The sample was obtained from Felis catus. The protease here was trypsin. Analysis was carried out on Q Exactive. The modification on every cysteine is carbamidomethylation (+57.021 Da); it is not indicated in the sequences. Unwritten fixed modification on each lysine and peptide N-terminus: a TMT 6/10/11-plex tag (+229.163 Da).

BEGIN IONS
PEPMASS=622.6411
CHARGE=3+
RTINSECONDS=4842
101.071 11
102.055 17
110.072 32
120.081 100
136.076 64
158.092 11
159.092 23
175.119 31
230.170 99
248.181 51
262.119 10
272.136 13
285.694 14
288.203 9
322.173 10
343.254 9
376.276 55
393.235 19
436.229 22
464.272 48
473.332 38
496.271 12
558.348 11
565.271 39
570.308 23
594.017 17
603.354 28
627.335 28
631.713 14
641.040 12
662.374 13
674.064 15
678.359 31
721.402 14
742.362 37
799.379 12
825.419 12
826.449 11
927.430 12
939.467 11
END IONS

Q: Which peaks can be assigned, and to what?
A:
immonium Q	101.071
immonium E	102.055
immonium F	120.081
immonium Y	136.076
y1-NH3	158.092
y1	175.119
tag ion	230.170
int. NF	262.119
y2-NH3	272.136
b1	393.235
y3	436.229
b2	464.272
y4	565.271
b3	627.335
y5	678.359
b4	742.362
b5	799.379
y6	825.419
b6	927.430
y7	939.467

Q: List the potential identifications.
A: YAYDGQNFIEFNR (confidence 99%)

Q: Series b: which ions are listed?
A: b1, b2, b3, b4, b5 and b6.

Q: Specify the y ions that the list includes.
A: y1, y3, y4, y5, y6 and y7.

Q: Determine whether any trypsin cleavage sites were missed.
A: No missed sites.

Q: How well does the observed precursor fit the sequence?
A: m/z calculated: 622.6388. Resulting error: +3.6 ppm.